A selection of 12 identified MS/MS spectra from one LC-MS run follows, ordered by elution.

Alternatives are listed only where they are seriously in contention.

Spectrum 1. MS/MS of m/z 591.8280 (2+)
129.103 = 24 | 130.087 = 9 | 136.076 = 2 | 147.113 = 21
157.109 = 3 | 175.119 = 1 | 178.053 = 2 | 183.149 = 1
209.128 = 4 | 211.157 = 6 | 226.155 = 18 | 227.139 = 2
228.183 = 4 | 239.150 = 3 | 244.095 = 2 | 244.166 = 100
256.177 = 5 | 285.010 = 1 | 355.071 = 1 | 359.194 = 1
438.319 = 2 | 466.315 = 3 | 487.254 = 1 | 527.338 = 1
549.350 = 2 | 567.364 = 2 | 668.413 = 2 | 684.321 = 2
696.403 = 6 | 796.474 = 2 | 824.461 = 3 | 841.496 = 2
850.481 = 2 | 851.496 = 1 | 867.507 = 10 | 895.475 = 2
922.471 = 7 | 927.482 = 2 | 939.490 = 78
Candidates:
* RVPITEQDPK (99%)
Matched intensity: 88%
Order taken from the database: R1-V2, P3-I4
Assignments:
129.103	y1-H2O
130.087	y1-NH3
147.113	y1
226.155	y2-H2O
227.139	y2-NH3
228.183	a2
239.150	b2-NH3
244.095	int. QD
244.166	y2
256.177	b2
359.194	y3
438.319	a4
466.315	b4
487.254	y4
549.350	b5-H2O
567.364	b5
668.413	a6
684.321	int. PITEQD
696.403	b6
796.474	a7
824.461	b7
922.471	b8-NH3
927.482	y8
939.490	b8

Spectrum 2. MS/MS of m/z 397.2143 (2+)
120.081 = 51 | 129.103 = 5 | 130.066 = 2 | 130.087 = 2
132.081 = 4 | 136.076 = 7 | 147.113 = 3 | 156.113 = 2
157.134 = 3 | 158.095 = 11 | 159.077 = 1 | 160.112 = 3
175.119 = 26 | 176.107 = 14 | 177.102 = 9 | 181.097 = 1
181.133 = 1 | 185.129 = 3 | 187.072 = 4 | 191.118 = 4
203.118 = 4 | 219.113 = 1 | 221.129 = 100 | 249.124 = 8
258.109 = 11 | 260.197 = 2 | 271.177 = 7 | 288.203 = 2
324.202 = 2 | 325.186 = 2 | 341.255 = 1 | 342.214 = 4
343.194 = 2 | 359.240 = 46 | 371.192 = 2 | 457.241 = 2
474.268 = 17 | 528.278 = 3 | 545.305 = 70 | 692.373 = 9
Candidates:
* TFADALR (99%)
Matched intensity: 85%
Order taken from the database: none
Assignments:
120.081	imm F
157.134	int. AL-CO
158.095	y1-NH3
159.077	int. AD-CO
175.119	y1
185.129	int. AL
187.072	int. AD
191.118	int. FA-CO
219.113	int. FA
221.129	a2
249.124	b2
258.109	int. ADA
271.177	y2-NH3
288.203	y2
342.214	y3-NH3
359.240	y3
371.192	int. ADAL
457.241	y4-NH3
474.268	y4
528.278	y5-NH3
545.305	y5
692.373	y6

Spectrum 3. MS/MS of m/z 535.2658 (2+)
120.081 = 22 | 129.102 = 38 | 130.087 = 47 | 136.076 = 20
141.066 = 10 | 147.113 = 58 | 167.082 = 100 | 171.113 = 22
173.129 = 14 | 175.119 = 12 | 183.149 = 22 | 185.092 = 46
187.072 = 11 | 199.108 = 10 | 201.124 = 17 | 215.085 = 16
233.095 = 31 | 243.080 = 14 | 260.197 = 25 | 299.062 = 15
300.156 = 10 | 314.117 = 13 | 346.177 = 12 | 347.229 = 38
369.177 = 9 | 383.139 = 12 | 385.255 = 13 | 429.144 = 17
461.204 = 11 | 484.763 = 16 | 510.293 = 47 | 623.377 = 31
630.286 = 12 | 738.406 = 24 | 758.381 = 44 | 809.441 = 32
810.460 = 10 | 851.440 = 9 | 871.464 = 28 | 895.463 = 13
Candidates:
* EMADIYSIK (99%)
Matched intensity: 51%
Order taken from the database: E1-M2
Assignments:
129.102	y1-H2O
130.087	y1-NH3
136.076	imm Y
147.113	y1
173.129	int. SI-CO
187.072	int. AD
201.124	int. SI
233.095	a2
243.080	b2-H2O
260.197	y2
300.156	int. ADI
314.117	b3-H2O
347.229	y3
429.144	b4-H2O
510.293	y4
623.377	y5
738.406	y6
809.441	y7

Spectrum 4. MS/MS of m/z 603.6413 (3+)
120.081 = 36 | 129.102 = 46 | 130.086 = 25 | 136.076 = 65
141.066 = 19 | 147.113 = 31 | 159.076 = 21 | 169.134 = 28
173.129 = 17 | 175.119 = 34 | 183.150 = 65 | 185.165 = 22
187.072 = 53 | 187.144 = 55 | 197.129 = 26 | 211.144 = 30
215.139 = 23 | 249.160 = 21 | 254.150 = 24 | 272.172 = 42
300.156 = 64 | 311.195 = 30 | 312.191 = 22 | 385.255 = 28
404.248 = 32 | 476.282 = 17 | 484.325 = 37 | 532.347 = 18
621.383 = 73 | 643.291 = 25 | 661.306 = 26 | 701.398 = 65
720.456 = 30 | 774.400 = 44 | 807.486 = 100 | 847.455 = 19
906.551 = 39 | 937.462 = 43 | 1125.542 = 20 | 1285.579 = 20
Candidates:
* VPLTIC[Carbamidomethyl]DYDAEKGTVK (90%)
Matched intensity: 26%
Order taken from the database: V1-P2, L3-I5, D7-Y8, D9-E11, G13-V15
Assignments:
129.102	y1-H2O
130.086	y1-NH3
136.076	imm Y
147.113	y1
169.134	a2
197.129	b2
312.191	int. PLT
404.248	y4
532.347	y5
643.291	y11(2+)
847.455	y8
1125.542	y10
1285.579	y11

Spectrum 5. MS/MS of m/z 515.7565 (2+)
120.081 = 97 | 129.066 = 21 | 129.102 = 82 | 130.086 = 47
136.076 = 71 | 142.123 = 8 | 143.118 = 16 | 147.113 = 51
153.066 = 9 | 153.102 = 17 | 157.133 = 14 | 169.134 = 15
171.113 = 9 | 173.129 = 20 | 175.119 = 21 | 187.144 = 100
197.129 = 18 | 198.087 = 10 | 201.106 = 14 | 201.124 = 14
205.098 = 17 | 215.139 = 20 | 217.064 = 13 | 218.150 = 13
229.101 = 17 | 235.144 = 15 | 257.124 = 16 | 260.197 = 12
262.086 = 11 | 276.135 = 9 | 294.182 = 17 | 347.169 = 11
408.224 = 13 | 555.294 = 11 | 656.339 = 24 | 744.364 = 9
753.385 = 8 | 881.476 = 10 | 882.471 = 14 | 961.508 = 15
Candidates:
* M[Oxidation]NITFNFK (99%)
Matched intensity: 39%
Order taken from the database: M1-N2
Assignments:
120.081	imm F
129.102	y1-H2O
130.086	y1-NH3
147.113	y1
198.087	b2-CH4SO
262.086	b2
294.182	y2
408.224	y3
555.294	y4
656.339	y5

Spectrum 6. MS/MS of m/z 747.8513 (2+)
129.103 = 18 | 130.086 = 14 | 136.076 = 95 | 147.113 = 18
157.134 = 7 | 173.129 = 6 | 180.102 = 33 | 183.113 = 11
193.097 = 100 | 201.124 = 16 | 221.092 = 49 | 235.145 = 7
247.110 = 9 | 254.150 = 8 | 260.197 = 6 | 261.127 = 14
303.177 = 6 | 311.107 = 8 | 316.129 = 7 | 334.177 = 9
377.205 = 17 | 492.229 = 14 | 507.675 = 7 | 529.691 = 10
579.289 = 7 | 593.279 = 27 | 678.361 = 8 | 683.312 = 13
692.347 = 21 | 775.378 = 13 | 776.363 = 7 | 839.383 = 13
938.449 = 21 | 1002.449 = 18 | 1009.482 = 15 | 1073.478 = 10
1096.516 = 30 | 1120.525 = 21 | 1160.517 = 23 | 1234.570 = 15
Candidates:
* GYLSAYM[Oxidation]VTDTEK selected as M+1 (90%)
Matched intensity: 73%
Order taken from the database: G1-Y2, A5-Y6, T11-E12
Assignments:
129.103	y1-H2O
130.086	y1-NH3
136.076	imm Y
147.113	y1
173.129	int. LS-CO
183.113	int. LS-H2O
193.097	a2
201.124	int. LS
221.092	b2
247.110	int. M[Oxidation]V
311.107	int. YM[Oxidation]
334.177	b3
377.205	y3
492.229	y4
593.279	y5
692.347	y6
839.383	y7
938.449	y8-CH4SO
1009.482	y9-CH4SO
1073.478	y9
1096.516	y10-CH4SO
1160.517	y10

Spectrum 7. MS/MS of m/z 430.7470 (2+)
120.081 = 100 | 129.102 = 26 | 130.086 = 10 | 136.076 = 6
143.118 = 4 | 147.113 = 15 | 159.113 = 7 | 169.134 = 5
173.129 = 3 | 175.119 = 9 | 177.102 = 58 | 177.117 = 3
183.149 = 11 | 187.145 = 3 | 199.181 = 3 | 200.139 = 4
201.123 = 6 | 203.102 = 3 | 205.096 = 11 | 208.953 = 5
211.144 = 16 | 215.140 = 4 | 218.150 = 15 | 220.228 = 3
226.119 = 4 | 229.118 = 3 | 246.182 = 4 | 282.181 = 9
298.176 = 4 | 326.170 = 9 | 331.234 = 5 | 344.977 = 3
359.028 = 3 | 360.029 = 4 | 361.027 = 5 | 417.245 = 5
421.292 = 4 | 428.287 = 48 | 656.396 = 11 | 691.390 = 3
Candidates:
* GFLDPLAK (98%)
Matched intensity: 78%
Order taken from the database: G1-F2, L3-D4
Assignments:
120.081	imm F
129.102	y1-H2O
130.086	y1-NH3
147.113	y1
177.102	a2
183.149	int. PL-CO
200.139	y2-H2O
201.123	y2-NH3
205.096	b2
211.144	int. PL
218.150	y2
229.118	int. LD
282.181	int. PLA
326.170	int. LDP
331.234	y3
428.287	y4
656.396	y6

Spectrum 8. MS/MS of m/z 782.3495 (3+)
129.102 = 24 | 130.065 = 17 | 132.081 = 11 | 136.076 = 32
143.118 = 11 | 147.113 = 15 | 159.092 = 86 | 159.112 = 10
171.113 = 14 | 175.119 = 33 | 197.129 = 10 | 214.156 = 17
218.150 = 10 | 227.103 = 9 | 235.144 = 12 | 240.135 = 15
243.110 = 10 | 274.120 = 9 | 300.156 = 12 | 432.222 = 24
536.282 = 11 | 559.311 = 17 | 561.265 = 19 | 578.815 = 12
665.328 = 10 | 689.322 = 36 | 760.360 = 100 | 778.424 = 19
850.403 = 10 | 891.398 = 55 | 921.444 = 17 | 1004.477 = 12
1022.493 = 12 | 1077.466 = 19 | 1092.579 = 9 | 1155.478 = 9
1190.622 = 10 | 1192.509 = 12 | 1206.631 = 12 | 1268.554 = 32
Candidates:
* IGEVHEGQATMDWMAQEQER (99%)
Matched intensity: 62%
Order taken from the database: I1-G2, V4-H5, G7-Q8, Q18-E19
Assignments:
143.118	a2
159.092	imm W
171.113	b2
175.119	y1
300.156	b3
432.222	y3
536.282	b5
561.265	y4
665.328	b6
689.322	y5
760.360	y6
850.403	b8
891.398	y7
921.444	b9
1004.477	b10-H2O
1022.493	b10
1192.509	y9
1268.554	b12

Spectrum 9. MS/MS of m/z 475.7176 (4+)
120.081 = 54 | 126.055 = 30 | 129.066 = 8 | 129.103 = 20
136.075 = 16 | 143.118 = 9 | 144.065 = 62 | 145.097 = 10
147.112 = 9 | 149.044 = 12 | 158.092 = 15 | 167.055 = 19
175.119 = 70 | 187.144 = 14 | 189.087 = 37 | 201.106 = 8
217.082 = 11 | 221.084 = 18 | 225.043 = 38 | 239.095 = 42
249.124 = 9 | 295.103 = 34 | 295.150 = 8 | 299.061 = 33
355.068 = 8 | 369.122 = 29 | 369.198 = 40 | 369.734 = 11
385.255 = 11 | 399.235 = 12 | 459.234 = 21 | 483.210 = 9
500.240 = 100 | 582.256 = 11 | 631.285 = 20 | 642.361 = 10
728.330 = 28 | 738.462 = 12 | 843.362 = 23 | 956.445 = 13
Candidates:
* DTIDSLHEFNPMMGHR (90%)
Matched intensity: 42%
Order taken from the database: D1-T2, I3-N10, G14-H15
Assignments:
120.081	imm F
158.092	y1-NH3
175.119	y1
189.087	a2
217.082	b2
295.150	y2-NH3
369.198	y3
483.210	y4-NH3
500.240	y4
631.285	y5
728.330	y6

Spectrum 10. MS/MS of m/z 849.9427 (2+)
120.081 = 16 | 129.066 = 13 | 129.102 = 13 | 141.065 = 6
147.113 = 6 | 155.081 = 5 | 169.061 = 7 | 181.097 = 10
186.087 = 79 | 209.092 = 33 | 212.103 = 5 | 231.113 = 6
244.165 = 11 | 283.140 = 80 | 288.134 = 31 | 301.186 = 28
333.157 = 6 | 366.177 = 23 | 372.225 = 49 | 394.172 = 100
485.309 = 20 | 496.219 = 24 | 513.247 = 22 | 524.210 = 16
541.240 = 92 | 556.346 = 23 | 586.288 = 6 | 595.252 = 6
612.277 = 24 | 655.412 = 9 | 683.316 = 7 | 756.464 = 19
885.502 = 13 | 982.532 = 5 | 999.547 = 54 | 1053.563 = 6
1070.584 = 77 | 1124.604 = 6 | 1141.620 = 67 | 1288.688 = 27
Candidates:
* QPGQFAANETVAIAGPK (99%)
Matched intensity: 84%
Order taken from the database: Q1-G3
Assignments:
120.081	imm F
129.066	int. AG
129.102	y1-H2O
147.113	y1
155.081	int. PG
186.087	int. GQ
209.092	b2-NH3
244.165	y2
283.140	b3
301.186	y3
333.157	int. GQF
372.225	y4
394.172	b4-NH3
485.309	y5
541.240	b5-NH3
556.346	y6
612.277	b6-NH3
655.412	y7
683.316	b7-NH3
756.464	y8
885.502	y9
999.547	y10
1053.563	y11-NH3
1070.584	y11
1124.604	y12-NH3
1141.620	y12
1288.688	y13

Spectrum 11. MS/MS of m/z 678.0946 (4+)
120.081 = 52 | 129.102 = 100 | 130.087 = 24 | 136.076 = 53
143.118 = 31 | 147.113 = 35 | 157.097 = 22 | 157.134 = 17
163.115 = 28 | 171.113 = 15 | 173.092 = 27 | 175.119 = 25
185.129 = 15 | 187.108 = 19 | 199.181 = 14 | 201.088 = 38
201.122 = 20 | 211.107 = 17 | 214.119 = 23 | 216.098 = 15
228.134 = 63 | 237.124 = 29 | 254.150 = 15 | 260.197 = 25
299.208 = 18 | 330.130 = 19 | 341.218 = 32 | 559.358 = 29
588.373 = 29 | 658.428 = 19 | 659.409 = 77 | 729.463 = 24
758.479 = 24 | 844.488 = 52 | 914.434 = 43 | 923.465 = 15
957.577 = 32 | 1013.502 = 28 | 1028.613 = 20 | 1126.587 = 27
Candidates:
* GVGLTYATTPM[Oxidation]GADHTAGYAVATNILK (90%)
Matched intensity: 38%
Order taken from the database: G1-V2, L4-T9, P10-A20, T23-I25
Assignments:
129.102	a2
130.087	y1-NH3
136.076	imm Y
147.113	y1
157.097	b2
214.119	b3
260.197	y2
341.218	int. NIL
588.373	y5
659.409	y6
758.479	y7
923.465	y18(2+)

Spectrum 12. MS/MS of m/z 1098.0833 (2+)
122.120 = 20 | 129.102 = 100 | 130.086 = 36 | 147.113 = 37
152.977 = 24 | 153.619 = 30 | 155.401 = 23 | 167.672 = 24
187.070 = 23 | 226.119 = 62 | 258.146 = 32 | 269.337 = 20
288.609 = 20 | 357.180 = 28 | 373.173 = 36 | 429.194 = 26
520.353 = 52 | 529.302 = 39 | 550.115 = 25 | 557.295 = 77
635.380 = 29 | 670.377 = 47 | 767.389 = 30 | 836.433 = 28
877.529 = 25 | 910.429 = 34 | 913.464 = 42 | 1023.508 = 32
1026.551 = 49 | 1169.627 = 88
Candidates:
* KEDALLNEIYENKDFLIK (99%)
Matched intensity: 68%
Order taken from the database: K1-E2, A4-L5, N7-E8, Y10-E11, N12-K13, F15-I17
Assignments:
129.102	y1-H2O
130.086	y1-NH3
147.113	y1
187.070	int. DA
258.146	b2
357.180	int. LNE
373.173	b3
520.353	y4
529.302	a5
557.295	b5
635.380	y5
670.377	b6
767.389	b7-NH3
877.529	y7
913.464	b8
1026.551	b9
1169.627	y9

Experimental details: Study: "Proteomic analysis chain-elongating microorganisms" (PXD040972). The sample: organism: Clostridium kluyveri-dominated enrichment culture; material: cell pellet; medium: mineral medium. Enzyme: trypsin. Fragmentation was carried out by HCD, with Q Exactive as the instrument.